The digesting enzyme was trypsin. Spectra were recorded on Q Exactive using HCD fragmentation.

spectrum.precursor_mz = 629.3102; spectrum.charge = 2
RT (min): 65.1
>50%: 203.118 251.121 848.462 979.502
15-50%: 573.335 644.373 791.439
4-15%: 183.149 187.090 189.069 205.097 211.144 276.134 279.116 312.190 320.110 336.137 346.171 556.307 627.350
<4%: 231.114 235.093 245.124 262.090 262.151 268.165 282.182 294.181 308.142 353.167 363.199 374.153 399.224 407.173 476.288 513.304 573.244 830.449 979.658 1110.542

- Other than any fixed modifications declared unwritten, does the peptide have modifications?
  The answer is no.

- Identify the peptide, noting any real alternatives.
  1) FMMGFAPLTSR - near certain

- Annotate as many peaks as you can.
  int PL-CO = 183.149 | int MG = 189.069 | int GF = 205.097 | int PL = 211.144 | y2-NH3 = 245.124 | a2 = 251.121 | y2 = 262.151 | int GFA = 276.134 | b2 = 279.116 | int APL = 282.182 | int PLT-H2O = 294.181 | int PLT = 312.190 | int MMG = 320.110 | int MGF = 336.137 | y3-NH3 = 346.171 | y3 = 363.199 | int PLTS = 399.224 | int MGFA = 407.173 | y5-NH3 = 556.307 | y5 = 573.335 | y6-NH3 = 627.350 | y6 = 644.373 | y7 = 791.439 | y8-H2O = 830.449 | y8 = 848.462 | y9 = 979.502 | y10 = 1110.542